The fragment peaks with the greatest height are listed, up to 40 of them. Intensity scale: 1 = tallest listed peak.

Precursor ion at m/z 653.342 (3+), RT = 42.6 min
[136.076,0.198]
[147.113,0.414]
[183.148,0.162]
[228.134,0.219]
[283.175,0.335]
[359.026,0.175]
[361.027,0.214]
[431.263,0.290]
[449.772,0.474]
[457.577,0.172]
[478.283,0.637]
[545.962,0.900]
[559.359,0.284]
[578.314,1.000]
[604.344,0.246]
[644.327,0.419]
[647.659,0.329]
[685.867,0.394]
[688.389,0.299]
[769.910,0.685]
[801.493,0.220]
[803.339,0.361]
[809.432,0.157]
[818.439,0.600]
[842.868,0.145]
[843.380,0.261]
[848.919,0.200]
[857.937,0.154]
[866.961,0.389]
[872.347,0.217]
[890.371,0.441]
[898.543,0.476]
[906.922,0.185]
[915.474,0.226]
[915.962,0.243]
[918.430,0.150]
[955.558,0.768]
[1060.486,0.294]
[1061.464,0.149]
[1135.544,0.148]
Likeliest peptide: KDDETVDSLGPLEKGQVK, 99%
Calculated mass: 1957.0004 Da | Matched intensity: 45% | Backbone bonds with an ion: 11 of 17 | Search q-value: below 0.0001 | Taxon: Mus musculus | Measured neutral mass: 1957.004 Da | Residues whose order the peaks leave open: D3-D7, G15-V17
Peak identities: y1 (147.11), QV internal (228.13), y4 (431.26), y8²⁺ (449.77), y9²⁺ (478.28), y5 (559.36), prec-NH3³⁺ (647.66), y6 (688.39), y7 (801.49), b7 (803.34), y16²⁺ (857.94), b8-H2O (872.35), b8 (890.37), y8 (898.54), y17²⁺ (915.47), y9 (955.56), b10 (1060.49)

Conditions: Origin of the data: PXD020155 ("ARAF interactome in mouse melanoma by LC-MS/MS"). Organism of origin: Mus musculus. The proteins underwent trypsin digestion. Mass spectrometer: Q Exactive HF-X. Fragmentation method: HCD.